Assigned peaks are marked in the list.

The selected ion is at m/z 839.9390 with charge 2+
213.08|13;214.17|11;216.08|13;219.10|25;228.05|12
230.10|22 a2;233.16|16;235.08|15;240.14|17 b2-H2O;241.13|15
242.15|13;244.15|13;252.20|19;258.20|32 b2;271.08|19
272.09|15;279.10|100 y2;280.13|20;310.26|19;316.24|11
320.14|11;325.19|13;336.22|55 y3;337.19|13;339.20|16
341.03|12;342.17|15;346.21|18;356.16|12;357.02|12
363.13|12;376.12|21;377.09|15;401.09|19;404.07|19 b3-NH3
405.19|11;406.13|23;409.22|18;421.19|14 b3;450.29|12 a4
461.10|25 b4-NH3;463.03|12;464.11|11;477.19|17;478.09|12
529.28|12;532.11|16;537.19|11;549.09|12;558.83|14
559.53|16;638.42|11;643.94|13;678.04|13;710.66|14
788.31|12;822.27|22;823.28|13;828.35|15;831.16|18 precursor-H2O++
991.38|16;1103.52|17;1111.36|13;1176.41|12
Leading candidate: QEYGVETKPVIVGPY [0.25]
Measured neutral mass: 1677.863 Da

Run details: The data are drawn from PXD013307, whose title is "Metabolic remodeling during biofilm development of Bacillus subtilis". Sample organism: Bacillus subtilis subsp. subtilis NCIB 3610 = ATCC 6051 = DSM 10. Time-resolved study of metabolic remodeling during pellicle biofilm development in Bacillus subtilis, combining metabolomics, transcriptomics and proteomics. Biofilm cells were sampled at time points from 8 to 32 hours of growth; these runs are proteomic analyses of late biofilm time points. Experimental condition: strain: NCIB 3610; material: pellicle biofilm cells; time: 28 h. Peptides were generated by digestion with trypsin. The data were collected using HCD fragmentation. Fragment m/z values are accurate only to about 0.5.